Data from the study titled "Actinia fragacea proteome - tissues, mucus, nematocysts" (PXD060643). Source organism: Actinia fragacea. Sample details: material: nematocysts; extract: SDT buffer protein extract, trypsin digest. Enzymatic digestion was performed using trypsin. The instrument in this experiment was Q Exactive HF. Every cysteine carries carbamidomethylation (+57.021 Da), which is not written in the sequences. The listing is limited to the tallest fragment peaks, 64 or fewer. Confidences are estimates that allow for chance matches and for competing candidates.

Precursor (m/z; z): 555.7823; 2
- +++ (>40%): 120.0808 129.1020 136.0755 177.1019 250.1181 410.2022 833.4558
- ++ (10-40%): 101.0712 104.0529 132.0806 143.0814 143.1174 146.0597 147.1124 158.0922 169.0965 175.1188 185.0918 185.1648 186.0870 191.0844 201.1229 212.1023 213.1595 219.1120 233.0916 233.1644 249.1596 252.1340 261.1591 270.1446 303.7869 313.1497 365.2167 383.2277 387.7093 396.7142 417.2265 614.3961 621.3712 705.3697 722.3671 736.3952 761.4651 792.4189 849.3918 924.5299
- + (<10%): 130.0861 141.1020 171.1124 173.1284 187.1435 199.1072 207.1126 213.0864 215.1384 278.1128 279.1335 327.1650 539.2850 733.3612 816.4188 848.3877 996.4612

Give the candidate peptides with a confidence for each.
  NYPDFVSLR | 0.99

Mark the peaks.
175.1188: y1, 621.3712: y5, 736.3952: y6, 833.4558: y7, 417.2265: y7^2+, 278.1128: b2, 158.0922: y1-17, 816.4188: y7-17, 250.1181: a2, 120.0808: imm(F), 136.0755: imm(Y)

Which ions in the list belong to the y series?
y1, y5, y6 and y7.

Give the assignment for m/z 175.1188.
At m/z 175.1188 the ion is y1, which denotes the last residue (R), charge 1+.